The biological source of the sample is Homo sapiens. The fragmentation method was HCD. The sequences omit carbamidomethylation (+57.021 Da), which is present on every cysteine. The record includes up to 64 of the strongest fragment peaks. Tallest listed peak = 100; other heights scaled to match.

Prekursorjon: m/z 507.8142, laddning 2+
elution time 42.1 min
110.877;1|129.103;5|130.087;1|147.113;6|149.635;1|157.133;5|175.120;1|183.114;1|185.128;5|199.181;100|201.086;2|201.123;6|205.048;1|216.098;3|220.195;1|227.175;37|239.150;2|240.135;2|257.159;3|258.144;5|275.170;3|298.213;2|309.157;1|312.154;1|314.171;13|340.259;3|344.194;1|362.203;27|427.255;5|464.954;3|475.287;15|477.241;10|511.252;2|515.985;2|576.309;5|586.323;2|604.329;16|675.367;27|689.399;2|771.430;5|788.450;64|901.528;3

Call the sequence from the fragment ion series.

The precursor at m/z 507.8142, charge 2+, has a neutral mass of 1013.614 Da.

y series from the C-terminal end, starting value H2O + H+ (19.018):
y1 147.113: +128.095 = K
y2 275.170: +128.057 = Q
y3 362.203: +87.033 = S
y4 475.287: +113.084 = L/I
y5 604.329: +129.042 = E
y6 675.367: +71.038 = A
y7 788.450: +113.083 = L/I
y8 901.528: +113.078 = L/I
Taking the last y ion from MH+ leaves 113.09 = L/I

b ions: N-terminus first, starting mass one proton (1.007):
b2 227.175: +226.168 = perhaps L/I + L/I
b3 340.259: +113.084 = L/I

Spectrum assigned to IILAEISQK (calc. 1013.612 Da). The steps do not tell L from I, so the letters chosen there are not shown by the ladders.

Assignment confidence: high
Peaks accounted for: 147.11 (y1 +K); 275.17 (y2 +Q); 362.20 (y3 +S); 475.29 (y4 +I); 604.33 (y5 +E); 675.37 (y6 +A); 788.45 (y7 +L); 901.53 (y8 +I); 227.18 (b2 +II); 340.26 (b3 +L); 129.10 (y1-H2O); 130.09 (y1-NH3); 257.16 (y2-H2O); 258.14 (y2-NH3); 344.19 (y3-H2O); 586.32 (y5-H2O); 771.43 (y7-NH3); 199.18 (a2); 157.13 (LA-CO internal); 183.11 (IS-H2O internal); 185.13 (LA internal); 201.09 (AE internal); 201.12 (IS internal); 216.10 (SQ internal); 298.21 (ILA internal); 314.17 (LAE internal); 427.26 (ILAE internal)